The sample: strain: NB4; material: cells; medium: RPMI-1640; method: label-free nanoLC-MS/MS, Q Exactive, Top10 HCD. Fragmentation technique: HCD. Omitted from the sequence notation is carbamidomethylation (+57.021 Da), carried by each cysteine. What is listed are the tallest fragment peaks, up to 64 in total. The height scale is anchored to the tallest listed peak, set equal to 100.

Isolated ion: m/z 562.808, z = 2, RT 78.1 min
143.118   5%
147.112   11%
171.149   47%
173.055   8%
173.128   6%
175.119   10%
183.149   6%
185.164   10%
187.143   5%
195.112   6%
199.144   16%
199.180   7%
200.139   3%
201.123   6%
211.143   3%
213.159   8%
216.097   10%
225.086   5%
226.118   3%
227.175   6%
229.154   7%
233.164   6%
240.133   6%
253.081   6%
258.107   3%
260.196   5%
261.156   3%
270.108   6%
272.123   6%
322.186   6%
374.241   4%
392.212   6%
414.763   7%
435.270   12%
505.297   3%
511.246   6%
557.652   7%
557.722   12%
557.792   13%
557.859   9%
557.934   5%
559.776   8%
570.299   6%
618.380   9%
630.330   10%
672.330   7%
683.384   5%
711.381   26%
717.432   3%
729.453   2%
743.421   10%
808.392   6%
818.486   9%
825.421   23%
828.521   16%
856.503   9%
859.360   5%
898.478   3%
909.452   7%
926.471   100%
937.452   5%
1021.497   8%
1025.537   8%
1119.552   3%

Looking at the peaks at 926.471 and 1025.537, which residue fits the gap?
The step is 99.066; valine (V) has residue mass 99.068 and matches it.

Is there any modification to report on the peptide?
No, none to report.

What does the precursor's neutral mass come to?
1123.601 Da, from (m/z − 1.00728) × 2.

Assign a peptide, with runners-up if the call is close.
VVTNFEIFR - 0.99

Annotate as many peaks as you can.
171.149 a(2), 173.128 int(VT-CO), 175.119 y(1), 199.144 b(2), 201.123 int(VT), 216.097 int(TN), 322.186 y(2), 435.270 y(3), 672.330 b(6)-H2O, 711.381 y(5), 808.392 y(6)-NH3, 825.421 y(6), 909.452 y(7)-NH3, 926.471 y(7), 1025.537 y(8)